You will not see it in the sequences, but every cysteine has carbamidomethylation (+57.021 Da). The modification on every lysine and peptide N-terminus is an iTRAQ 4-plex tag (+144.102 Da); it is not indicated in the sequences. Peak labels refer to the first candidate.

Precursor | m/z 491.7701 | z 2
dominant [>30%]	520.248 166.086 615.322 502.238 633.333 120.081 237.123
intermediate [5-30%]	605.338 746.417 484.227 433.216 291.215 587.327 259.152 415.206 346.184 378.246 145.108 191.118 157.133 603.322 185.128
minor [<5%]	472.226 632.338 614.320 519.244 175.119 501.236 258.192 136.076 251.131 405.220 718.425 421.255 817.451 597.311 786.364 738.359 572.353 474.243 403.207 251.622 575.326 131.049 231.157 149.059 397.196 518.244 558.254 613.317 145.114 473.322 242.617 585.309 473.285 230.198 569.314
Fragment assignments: 520.248 b4+, 166.086 y1+, 615.322 b5-H2O+, 502.238 b4-H2O+, 633.333 b5+, 120.081 imm. F, 237.123 y2+, 605.338 a5+, 746.417 b6+, 433.216 b3+, 259.152 b1+, 415.206 b3-H2O+, 346.184 b2+, 145.108 whole tag, 157.133 internal IA-CO, 185.128 internal IA, 405.220 a3+, 718.425 a6+, 817.451 b7+, 231.157 a1+
Sequence: NSSSIIAF (prob. 99%)
Mods: only the fixed ones
Precursor error: +0.4 ppm
Intensity explained: 85%
Bond coverage: 7 of 7
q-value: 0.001
Observed mass: 981.526 Da
Order not shown by the fragments: none

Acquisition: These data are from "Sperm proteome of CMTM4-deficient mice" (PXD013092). Biological source: Mus musculus. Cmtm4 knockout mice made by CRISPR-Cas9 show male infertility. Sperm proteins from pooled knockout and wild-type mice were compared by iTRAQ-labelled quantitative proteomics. Sample details: material: sperm; itraq mix: Cmtm4 knockout and wild type. The digesting enzyme was trypsin. Spectra from Q Exactive.